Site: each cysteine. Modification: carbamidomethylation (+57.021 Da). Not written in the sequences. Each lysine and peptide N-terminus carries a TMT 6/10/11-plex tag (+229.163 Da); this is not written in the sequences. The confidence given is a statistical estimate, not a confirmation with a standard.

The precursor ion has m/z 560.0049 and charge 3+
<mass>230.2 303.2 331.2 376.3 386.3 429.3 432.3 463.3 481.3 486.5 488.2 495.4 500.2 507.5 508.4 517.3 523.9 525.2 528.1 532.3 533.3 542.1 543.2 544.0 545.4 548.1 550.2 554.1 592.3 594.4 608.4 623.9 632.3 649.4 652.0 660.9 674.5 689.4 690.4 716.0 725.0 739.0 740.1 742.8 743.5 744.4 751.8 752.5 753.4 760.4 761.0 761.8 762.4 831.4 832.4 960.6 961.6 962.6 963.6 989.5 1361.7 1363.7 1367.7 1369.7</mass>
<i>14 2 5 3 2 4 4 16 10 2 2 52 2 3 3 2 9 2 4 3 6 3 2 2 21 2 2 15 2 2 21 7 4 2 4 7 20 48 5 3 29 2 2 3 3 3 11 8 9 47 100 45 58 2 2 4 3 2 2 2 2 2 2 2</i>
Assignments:
376.3,y1
463.3,y2
689.4,y4
523.9,y5^2
623.9,y7^2
674.5,y8^2
331.2,b1
432.3,b2
632.3,b4
989.5,b5
495.4,b5^2
544.0,b6^2
608.4,b7^2
652.0,b8^2
533.3,a3
554.1,precursor-18^3
690.4,y4 13C
Best candidate: TTEAKPESK, 0.99
PTMs: only the fixed ones
Molecular formula: C65[13C]12H131N14[15N]3O23
Monoisotopic mass: 1676.9917 Da
Intensity explained: 33%
Cleavages seen: 7 of 8
Taxon: Homo sapiens
Measured neutral mass: 1676.993 Da

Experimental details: Sample from Homo sapiens. The sample: run type: fraction series; strain: Jurkat; material: cells; health: T-cell acute lymphoblastic leukemia cell line; time: 4 hours; tmt channels: vehicle (DMSO) x3, ALV1 1 µM, ALV2 1 µM; fraction: 2. The digestion used trypsin. Tandem mass spectra were obtained on Orbitrap Fusion Lumos by means of CID fragmentation. Fragment m/z values are accurate only to about 0.5.